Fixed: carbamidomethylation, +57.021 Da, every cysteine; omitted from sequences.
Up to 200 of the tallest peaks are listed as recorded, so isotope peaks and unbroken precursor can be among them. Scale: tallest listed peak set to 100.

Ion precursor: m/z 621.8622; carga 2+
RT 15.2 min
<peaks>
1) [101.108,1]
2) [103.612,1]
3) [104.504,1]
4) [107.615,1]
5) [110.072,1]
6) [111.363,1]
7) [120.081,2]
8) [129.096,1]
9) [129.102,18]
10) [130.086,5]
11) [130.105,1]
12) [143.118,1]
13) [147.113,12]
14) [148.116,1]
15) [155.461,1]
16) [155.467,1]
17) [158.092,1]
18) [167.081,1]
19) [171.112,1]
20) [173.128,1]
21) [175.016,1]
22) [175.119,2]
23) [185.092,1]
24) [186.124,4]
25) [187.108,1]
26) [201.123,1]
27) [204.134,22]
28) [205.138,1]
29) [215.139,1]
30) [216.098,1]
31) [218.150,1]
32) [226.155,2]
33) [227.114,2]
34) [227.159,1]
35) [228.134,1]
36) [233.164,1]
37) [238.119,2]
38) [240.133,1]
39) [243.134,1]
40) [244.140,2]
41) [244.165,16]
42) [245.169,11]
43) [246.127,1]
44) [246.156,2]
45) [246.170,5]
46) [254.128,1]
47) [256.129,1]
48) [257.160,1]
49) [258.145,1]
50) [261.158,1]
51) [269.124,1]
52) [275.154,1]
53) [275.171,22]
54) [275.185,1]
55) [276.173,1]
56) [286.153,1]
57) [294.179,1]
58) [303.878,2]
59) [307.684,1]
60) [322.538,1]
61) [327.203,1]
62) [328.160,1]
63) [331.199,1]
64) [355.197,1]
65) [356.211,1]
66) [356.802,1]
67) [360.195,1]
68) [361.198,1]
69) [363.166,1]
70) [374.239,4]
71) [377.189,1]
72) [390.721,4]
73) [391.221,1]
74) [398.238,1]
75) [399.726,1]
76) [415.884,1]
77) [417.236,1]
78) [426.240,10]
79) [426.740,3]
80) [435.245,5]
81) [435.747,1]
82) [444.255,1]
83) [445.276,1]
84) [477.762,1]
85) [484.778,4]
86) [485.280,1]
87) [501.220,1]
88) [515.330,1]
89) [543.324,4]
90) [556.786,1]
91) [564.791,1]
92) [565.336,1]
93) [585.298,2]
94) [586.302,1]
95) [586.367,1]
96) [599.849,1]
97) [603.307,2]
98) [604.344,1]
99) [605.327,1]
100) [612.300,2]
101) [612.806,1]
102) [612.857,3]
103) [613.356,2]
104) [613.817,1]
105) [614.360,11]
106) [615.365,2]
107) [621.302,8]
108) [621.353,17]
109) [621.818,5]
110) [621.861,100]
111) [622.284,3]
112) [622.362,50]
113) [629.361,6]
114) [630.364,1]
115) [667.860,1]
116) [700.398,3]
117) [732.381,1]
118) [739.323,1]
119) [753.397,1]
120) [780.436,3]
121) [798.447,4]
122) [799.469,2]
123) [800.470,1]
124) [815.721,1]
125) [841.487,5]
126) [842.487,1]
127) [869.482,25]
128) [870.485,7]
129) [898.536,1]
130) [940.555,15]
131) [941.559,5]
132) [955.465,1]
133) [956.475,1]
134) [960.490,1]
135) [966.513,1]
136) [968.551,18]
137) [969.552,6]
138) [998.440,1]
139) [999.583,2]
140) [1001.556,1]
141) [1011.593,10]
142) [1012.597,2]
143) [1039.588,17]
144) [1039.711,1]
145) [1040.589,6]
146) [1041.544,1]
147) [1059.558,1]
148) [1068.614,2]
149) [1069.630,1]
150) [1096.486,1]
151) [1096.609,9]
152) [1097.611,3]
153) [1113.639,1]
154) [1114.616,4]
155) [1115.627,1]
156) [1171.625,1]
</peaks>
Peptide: SRTVVAPSAVAGK
Certainty: 99%
Molecular formula: C53H95N17O17
Monoisotopic mass: 1241.7092 Da
Mass error: +0.5 ppm
Explained intensity: 77%
Backbone bonds with an ion: 11 of 12
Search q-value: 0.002
From protein: NADH dehydrogenase [ubiquinone] 1 beta subcomplex subunit 11, mitochondrial (NDUFB11, Q9NX14)
Position in protein: 34-46
Species: Homo sapiens
Peptide ends: one end was not made by the enzyme
Stretches of unproven order: S1-R2
Annotation: 101.108 = imm. K, 129.102 = y1-H2O, 130.086 = y1-NH3, 130.105 = y1-H2O 13C, 143.118 = int. VA-CO, 147.113 = y1, 148.116 = y1 13C, 167.081 = int. PS-H2O, 171.112 = int. VA, 173.128 = int. TV-CO, 185.092 = int. PS, 186.124 = y2-H2O, 187.108 = y2-NH3, 201.123 = int. TV, 204.134 = y2, 205.138 = y2 13C, 227.114 = b2-NH3, 228.134 = int. VAG, 238.119 = int. APS-H2O, 244.140 = b2, 256.129 = int. APS, 257.160 = y3-H2O, 258.145 = y3-NH3, 275.171 = y3, 276.173 = y3 13C, 307.684 = b6^2, 328.160 = b3-NH3, 355.197 = int. VAPS, 356.211 = b7^2, 374.239 = y4, 390.721 = b8-H2O^2, 391.221 = b8-H2O^2 13C, 399.726 = b8^2, 435.245 = b9^2, 435.747 = b9^2 13C, 444.255 = b4, 445.276 = y5, 484.778 = b10^2, 485.280 = b10^2 13C, 515.330 = a5, 543.324 = b5, 586.367 = a6, 612.857 = parent-H2O^2, 613.356 = parent-H2O^2 13C, 614.360 = b6, 615.365 = b6 13C, 621.861 = parent^2, 622.362 = parent^2 13C, 629.361 = y7, 630.364 = y7 13C, 700.398 = y8, 780.436 = b8-H2O, 798.447 = b8, 799.469 = y9, 800.470 = y9 13C, 841.487 = a9, 842.487 = a9 13C, 869.482 = b9, 870.485 = b9 13C, 898.536 = y10, 940.555 = a10, 941.559 = a10 13C, 968.551 = b10, 969.552 = b10 13C, 999.583 = y11, 1011.593 = a11, 1012.597 = a11 13C, 1039.588 = b11, 1040.589 = b11 13C, 1068.614 = a12, 1096.609 = b12, 1097.611 = b12 13C

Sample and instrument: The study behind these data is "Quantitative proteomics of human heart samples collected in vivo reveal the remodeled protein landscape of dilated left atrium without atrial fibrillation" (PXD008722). The sample analysed here came from Homo sapiens. Conditions of this sample: material: right atrium biopsy; clinical group: mitral valve regurgitation; fraction: 7. The digest was prepared with trypsin. Instrument = Q Exactive; fragmentation = HCD.